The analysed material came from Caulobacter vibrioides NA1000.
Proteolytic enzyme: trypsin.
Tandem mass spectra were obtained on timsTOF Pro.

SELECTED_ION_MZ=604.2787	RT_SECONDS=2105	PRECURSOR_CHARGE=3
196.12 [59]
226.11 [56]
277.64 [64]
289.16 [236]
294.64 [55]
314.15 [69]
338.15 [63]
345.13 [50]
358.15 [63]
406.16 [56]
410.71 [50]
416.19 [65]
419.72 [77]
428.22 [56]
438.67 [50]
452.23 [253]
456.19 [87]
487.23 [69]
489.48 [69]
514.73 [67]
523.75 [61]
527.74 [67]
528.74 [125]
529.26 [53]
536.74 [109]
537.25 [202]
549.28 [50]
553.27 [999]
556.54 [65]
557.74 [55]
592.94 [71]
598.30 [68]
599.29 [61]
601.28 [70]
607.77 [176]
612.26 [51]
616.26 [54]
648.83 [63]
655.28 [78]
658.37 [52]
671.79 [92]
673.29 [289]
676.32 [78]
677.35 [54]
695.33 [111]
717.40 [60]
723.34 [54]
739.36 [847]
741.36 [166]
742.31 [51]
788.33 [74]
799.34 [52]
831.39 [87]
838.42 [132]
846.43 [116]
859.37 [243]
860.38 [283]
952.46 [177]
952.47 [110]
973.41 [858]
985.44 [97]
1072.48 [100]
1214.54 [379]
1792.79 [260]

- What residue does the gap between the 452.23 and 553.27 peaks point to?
  It works out to 101.04, which fits threonine (T) (residue mass 101.05).

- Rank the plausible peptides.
  1. AREDGSGWNVWTYGGR, probability 99%

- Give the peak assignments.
  y3	289.16
internal GWN	358.15
y7-H2O^2+	410.71
y7^2+	419.72
y4	452.23
b10-H2O^2+	527.74
b10^2+	536.74
y5	553.27
b6	616.26
b7-H2O	655.28
b12-NH3^2+	671.79
b7	673.29
y6	739.36
y7	838.42
b8	859.37
y8	952.46
b9	973.41
b10	1072.48

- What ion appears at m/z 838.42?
  The peak at m/z 838.42 comes from y7, that is, the last 7 residues (VWTYGGR), charge 1+.

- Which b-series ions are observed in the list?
  b6, b7, b8, b9 and b10.

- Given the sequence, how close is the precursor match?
  The expected m/z is 604.2800, making the error -2.2 ppm.

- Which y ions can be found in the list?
  y3, y4, y5, y6, y7 and y8.